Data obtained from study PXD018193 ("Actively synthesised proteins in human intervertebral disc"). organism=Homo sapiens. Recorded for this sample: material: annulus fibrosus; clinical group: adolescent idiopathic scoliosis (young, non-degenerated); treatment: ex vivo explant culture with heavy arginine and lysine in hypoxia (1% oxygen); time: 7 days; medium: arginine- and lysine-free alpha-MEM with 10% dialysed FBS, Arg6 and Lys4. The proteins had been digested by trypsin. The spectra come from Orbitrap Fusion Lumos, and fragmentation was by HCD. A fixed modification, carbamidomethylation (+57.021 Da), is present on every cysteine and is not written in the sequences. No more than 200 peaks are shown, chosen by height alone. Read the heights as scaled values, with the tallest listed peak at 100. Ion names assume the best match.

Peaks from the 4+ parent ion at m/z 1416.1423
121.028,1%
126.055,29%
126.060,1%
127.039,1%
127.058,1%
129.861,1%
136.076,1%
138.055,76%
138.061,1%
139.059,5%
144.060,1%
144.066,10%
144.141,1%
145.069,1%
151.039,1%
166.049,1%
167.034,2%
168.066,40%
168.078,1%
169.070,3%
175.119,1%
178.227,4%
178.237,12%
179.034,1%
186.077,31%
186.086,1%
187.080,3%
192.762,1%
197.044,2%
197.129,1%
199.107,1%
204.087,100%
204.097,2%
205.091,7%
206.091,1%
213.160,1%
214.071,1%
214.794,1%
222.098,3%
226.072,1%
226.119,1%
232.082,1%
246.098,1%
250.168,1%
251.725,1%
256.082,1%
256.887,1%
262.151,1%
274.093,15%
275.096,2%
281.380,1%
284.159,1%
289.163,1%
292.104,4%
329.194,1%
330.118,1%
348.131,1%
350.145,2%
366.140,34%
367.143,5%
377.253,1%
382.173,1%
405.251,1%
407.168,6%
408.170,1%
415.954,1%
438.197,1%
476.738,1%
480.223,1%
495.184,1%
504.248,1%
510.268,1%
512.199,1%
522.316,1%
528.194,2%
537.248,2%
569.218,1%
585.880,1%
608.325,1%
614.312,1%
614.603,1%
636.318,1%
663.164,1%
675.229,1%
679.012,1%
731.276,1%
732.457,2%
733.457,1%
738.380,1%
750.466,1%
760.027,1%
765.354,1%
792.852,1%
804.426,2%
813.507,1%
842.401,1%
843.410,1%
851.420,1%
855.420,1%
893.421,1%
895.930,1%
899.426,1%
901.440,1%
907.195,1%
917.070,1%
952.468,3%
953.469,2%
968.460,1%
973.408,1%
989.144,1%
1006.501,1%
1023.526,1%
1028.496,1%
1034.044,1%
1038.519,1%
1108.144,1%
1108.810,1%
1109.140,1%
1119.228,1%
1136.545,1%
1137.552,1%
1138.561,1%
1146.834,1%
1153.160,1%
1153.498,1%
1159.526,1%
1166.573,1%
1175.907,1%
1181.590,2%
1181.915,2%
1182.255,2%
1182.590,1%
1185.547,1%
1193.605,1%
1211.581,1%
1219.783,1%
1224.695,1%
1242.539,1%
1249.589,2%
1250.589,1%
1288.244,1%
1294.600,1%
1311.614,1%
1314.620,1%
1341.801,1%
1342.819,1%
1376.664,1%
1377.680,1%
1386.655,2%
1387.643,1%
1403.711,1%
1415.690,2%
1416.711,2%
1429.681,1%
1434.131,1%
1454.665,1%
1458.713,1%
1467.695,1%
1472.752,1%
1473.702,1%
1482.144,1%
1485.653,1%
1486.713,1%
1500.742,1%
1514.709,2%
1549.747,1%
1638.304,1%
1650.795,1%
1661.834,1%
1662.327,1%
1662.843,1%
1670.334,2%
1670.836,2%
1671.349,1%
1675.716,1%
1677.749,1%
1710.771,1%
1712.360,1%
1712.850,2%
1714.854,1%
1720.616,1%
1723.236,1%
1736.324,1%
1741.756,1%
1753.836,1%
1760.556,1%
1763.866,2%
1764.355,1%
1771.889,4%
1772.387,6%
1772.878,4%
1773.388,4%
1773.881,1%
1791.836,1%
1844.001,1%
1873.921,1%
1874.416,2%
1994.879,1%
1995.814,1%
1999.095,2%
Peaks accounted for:
| m/z | ion |
|---|---|
| 138.055 | HexNAc fragment oxonium |
| 139.059 | HexNAc fragment oxonium isotope |
| 144.066 | HexNAc fragment oxonium |
| 145.069 | HexNAc fragment oxonium isotope |
| 168.066 | HexNAc-2H2O oxonium |
| 169.070 | HexNAc-2H2O oxonium isotope |
| 175.119 | y1+ |
| 186.077 | HexNAc-H2O oxonium |
| 187.080 | HexNAc-H2O oxonium isotope |
| 204.087 | HexNAc oxonium |
| 205.091 | HexNAc oxonium isotope |
| 366.140 | HexHexNAc oxonium |
| 367.143 | HexHexNAc oxonium isotope |
| 510.268 | int(PNNAL) |
| 512.199 | HexHexNAcFuc oxonium |
| 528.194 | Hex2HexNAc oxonium |
| 537.248 | y5+ |
| 893.421 | y8+ |
| 952.468 | y16++ |
| 1038.519 | y18++ |
| 1181.590 | Y1+++ |
| 1181.915 | Y1+++ isotope |
| 1182.255 | Y1+++ 2nd isotope |
| 1182.590 | Y1+++ 3rd isotope |
| 1249.589 | y11+ |
| 1250.589 | y11+ isotope |
| 1386.655 | y12+ |
| 1514.709 | y13+ |
| 1670.334 | Y0++ |
| 1670.836 | Y0++ isotope |
| 1671.349 | Y0++ 2nd isotope |
| 1771.889 | Y1++ |
| 1772.387 | Y1++ isotope |
| 1772.878 | Y1++ 2nd isotope |
| 1773.388 | Y1++ 3rd isotope |
Best candidate: VPNNALEGLENLTALYLQHNEIQEVGSSMR, glycosylated (about 2321 Da of glycan, composition uncertain), taking the precursor as the M+1 isotope peak (90%)
Observed mass: 5660.540 Da